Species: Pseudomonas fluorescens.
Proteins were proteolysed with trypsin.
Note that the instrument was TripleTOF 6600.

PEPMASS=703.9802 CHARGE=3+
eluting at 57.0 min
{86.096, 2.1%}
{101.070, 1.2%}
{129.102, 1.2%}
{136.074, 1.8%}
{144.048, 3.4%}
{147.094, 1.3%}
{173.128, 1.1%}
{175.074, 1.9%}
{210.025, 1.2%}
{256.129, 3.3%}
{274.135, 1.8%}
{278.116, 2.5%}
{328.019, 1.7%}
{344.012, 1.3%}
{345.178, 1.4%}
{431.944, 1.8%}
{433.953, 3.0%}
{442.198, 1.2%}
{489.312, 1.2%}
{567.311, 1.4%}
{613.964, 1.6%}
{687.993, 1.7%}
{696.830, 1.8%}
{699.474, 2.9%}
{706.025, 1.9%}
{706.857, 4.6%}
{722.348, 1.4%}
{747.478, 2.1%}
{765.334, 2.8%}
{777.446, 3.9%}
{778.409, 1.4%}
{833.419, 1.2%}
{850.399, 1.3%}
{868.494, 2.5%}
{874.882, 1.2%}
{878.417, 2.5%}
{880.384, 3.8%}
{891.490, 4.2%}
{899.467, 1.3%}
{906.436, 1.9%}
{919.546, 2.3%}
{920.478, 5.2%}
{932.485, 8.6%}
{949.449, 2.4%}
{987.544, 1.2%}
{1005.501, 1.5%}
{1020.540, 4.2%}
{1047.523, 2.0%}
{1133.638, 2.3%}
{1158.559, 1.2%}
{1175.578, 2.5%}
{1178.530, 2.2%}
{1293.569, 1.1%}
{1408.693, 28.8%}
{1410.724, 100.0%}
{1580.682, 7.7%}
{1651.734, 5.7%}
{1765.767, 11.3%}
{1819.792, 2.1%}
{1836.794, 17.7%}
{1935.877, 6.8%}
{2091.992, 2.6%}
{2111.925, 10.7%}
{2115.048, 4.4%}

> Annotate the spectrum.
765.334 (y(6)) | 878.417 (y(7) +I) | 1178.530 (y(9) +HY) | 1293.569 (y(10) +D) | 1580.682 (y(13) +ADT) | 1651.734 (y(14) +A) | 1765.767 (y(15) +N) | 1836.794 (y(16) +A) | 1935.877 (y(17) +V) | 175.074 (b(2) +SS) | 274.135 (b(3) +V) | 345.178 (b(4) +A) | 129.102 (y(1)-H2O) | 874.882 (y(15)-NH3(2+)) | 1819.792 (y(16)-NH3) | 256.129 (b(3)-H2O) | 442.198 (b(5)-NH3) | 86.096 (immonium L/I) | 136.074 (immonium Y)

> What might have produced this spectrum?
SSVANAADTDHYIC(cam)SFSHK (prob. 0.99)